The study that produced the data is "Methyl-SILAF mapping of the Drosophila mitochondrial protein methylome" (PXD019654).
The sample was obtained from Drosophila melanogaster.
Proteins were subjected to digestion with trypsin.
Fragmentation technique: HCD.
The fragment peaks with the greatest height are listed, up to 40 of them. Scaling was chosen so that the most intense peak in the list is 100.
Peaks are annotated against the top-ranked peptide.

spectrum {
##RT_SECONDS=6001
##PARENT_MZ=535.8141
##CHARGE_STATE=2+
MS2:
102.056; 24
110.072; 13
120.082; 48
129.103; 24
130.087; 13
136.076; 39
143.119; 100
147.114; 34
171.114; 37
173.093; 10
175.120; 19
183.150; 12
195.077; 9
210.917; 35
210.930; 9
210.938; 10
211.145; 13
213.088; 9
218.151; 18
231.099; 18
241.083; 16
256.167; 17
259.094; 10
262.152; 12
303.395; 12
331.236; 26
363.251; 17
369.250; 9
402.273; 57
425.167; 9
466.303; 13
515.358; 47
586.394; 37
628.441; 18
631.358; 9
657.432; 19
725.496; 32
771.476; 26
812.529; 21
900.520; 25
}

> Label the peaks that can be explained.
ion	m/z
y_1 +K	147.114
y_2 +A	218.151
y_3 +L	331.236
y_4 +A	402.273
y_5 +L	515.358
y_6 +A	586.394
y_7 +A	657.432
y_8 +N	771.476
y_9 +E	900.520
b_2 +GL	171.114
y_1-H2O	129.103
y_1-NH3	130.087
a_2	143.119
int(AAL)	256.167
int(ALAL)	369.250
E immonium	102.056

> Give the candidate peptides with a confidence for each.
1) GLENAALALAK (99%)

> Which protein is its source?
RE59605p (TwdlN, Q8IGM9), residues 188 to 198; the same sequence is also encoded elsewhere (other genes: 6).